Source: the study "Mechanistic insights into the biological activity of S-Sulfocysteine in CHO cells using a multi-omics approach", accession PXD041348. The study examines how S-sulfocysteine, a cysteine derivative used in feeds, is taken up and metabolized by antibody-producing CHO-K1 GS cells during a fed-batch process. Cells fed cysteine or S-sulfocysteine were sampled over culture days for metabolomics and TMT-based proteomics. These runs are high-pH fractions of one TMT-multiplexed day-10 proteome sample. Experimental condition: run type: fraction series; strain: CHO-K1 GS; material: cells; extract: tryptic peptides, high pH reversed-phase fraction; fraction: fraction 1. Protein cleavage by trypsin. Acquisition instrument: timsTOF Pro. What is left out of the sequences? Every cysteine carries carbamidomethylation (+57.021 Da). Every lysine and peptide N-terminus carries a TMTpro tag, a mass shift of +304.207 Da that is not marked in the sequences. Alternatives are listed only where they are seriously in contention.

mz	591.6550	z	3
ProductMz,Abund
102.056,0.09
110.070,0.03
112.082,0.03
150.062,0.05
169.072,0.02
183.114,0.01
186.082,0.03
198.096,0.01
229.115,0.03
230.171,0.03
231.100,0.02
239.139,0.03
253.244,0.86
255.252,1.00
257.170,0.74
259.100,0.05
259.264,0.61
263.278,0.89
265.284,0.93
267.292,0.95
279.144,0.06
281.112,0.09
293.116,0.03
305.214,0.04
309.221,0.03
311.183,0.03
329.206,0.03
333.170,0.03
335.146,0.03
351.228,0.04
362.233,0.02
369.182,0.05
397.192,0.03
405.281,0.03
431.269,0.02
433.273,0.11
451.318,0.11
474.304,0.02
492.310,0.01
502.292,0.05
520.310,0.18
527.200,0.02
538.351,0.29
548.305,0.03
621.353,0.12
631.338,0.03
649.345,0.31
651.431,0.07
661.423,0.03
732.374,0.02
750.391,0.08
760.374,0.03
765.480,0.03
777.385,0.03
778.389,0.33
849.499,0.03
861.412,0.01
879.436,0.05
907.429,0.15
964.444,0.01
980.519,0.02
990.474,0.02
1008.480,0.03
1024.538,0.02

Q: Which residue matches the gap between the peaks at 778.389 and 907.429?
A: Gap: 129.040 | Match: glutamate (E) | Residue mass: 129.043

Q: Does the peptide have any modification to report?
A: No, nothing to report.

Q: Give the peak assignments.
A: immonium E = 102.056 | intact tag = 305.214 | b1 = 362.233 | a2 = 405.281 | b2 = 433.273 | y1 = 451.318 | a3 = 492.310 | b3-H2O = 502.292 | b3 = 520.310 | y2 = 538.351 | a4 = 621.353 | b4-H2O = 631.338 | b4 = 649.345 | y3 = 651.431 | a5 = 750.391 | b5-H2O = 760.374 | y4 = 765.480 | b5 = 778.389 | y5-NH3 = 849.499 | a6 = 879.436 | b6 = 907.429 | b7-H2O = 990.474 | b7 = 1008.480

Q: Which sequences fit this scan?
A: GASEEETNLSK (0.99)